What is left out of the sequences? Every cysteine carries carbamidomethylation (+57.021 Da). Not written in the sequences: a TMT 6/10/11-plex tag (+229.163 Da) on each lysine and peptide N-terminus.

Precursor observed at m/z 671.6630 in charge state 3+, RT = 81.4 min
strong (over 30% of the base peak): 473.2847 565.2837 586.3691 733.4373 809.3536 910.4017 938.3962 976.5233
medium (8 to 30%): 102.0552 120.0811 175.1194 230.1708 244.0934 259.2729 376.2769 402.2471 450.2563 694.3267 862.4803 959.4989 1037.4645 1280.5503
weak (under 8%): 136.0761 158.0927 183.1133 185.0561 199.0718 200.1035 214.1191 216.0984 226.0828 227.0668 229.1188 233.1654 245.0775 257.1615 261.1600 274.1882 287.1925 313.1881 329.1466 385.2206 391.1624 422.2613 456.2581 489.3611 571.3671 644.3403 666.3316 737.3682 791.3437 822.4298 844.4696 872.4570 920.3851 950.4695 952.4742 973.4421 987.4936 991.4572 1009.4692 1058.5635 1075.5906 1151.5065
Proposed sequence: GYDEDEVNEFLAQVR
Certainty: 99%
Mods: only the fixed ones | Monoisotopic mass: 2011.9690 Da | Precursor mass error: -0.9 ppm | Matched intensity: 87% | Cleavages seen: 14 of 14 | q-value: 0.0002 | Species: Bacillus subtilis | Neutral mass: 2011.967 Da | Residues the ladder does not order: none
Identified fragments: {"Imm-E": 102.0552, "Imm-F": 120.0811, "Imm-Y": 136.0761, "y1-17": 158.0927, "y1": 175.1194, "int AQ": 200.1035, "int VN": 214.1191, "int NE-28": 216.0984, "int NE-18": 226.0828, "int DE-18": 227.0668, "int EV": 229.1188, "cleaved tag": 230.1708, "int FL-28": 233.1654, "int NE": 244.0934, "int DE": 245.0775, "y2-17": 257.1615, "int FL": 261.1600, "y2": 274.1882, "b1": 287.1925, "int LAQ": 313.1881, "y3-17": 385.2206, "int NEF": 391.1624, "y3": 402.2471, "a2": 422.2613, "b2": 450.2563, "y4-17": 456.2581, "y4": 473.2847, "b3": 565.2837, "y5": 586.3691, "a4": 666.3316, "b4": 694.3267, "y6": 733.4373, "b5-18": 791.3437, "b5": 809.3536, "y7-18": 844.4696, "y7": 862.4803, "a6": 910.4017, "b6-18": 920.3851, "b6": 938.3962, "y8-17": 959.4989, "y8": 976.5233, "a7": 1009.4692, "b7": 1037.4645, "y9-17": 1058.5635, "y9": 1075.5906, "b8": 1151.5065, "b9": 1280.5503}

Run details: Sample species: Bacillus subtilis PY79. The sample: strain: PY79; material: mature spores; extract: high pH reversed-phase peptide fraction; fraction: 1. Protease used: trypsin. MS used: Orbitrap Fusion.